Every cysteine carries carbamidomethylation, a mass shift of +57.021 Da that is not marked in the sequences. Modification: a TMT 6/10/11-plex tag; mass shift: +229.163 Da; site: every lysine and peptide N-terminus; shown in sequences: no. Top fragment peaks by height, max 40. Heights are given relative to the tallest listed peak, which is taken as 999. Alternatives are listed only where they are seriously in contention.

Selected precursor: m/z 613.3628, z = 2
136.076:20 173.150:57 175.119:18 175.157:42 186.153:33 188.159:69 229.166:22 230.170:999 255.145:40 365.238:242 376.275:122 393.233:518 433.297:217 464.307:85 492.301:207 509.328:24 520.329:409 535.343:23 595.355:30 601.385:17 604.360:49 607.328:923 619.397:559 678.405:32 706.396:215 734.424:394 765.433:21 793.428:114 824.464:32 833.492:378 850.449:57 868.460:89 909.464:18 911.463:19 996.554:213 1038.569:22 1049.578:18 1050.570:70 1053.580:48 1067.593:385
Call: YVDVSGK - 99%
PTMs: only the fixed ones
Chemical formula: C50[13C]8H94N10[15N]2O16
Calculated monoisotopic mass: 1224.7120 Da
Intensity explained: 81%
Cleavages seen: 6 of 6
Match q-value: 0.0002
Ions assigned:
376.275	y1+
433.297	y2+
520.329	y3+
619.397	y4+
734.424	y5+
833.492	y6+
393.233	b1+
492.301	b2+
607.328	b3+
706.396	b4+
793.428	b5+
850.449	b6+
601.385	y4-H2O+
365.238	a1+
464.307	a2+
678.405	a4+
765.433	a5+
604.360	p-H2O++
136.076	imm Y
230.170	whole tag

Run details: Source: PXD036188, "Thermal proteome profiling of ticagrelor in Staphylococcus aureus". Sample: Staphylococcus aureus. Experimental condition: tmt mix: ticagrelor doses and temperatures (2D thermal proteome profiling). Proteins were cut into peptides with trypsin. The mass spectrometer used for acquisition was Q Exactive.